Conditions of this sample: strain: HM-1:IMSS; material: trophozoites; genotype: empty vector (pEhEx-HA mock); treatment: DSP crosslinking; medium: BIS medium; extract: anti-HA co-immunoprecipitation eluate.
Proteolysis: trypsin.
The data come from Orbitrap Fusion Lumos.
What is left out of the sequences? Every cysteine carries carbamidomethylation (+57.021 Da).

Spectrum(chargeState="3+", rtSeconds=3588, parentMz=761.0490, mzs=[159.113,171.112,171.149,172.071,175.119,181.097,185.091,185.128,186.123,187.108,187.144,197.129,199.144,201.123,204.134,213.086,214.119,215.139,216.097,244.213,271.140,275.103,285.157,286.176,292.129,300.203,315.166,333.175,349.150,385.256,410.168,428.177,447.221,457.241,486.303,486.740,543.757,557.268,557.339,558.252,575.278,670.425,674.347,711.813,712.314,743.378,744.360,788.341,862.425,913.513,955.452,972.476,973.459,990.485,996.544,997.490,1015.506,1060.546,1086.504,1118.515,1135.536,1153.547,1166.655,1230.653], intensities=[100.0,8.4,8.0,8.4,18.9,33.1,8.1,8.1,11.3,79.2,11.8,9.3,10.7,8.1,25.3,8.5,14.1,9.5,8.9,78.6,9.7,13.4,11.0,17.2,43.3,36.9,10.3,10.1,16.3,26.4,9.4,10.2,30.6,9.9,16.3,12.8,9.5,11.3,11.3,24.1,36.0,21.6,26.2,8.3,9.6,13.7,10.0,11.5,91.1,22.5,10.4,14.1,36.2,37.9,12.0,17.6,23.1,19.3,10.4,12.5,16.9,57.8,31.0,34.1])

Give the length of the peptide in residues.
Its length is 21 residues.

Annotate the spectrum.
mz,ion
204.134,y2 +GK
333.175,y3 +E
447.221,y4 +N
575.278,y5 +Q
674.347,y6 +V
862.425,y8 +TS
990.485,y9 +Q
1153.547,y10 +Y
187.108,b2 +SV
286.176,b3 +V
457.241,b5 +NG
1015.506,b10
186.123,y2-H2O
315.166,y3-H2O
557.268,y5-H2O
558.252,y5-NH3
972.476,y9-H2O
973.459,y9-NH3
486.740,y9-H2O++
1135.536,y10-H2O
997.490,b10-H2O
159.113,a2
171.112,int. GI
171.149,int. VV-CO
172.071,int. NG
187.144,int. TL-CO
197.129,int. TL-H2O
199.144,int. VV
214.119,int. VN
215.139,int. TL
216.097,int. TN
271.140,int. VNG
285.157,int. NGI
292.129,int. YQ

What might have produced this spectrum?
SVVNGIETNTLYQTSVQNEGK
Est. probability: 99%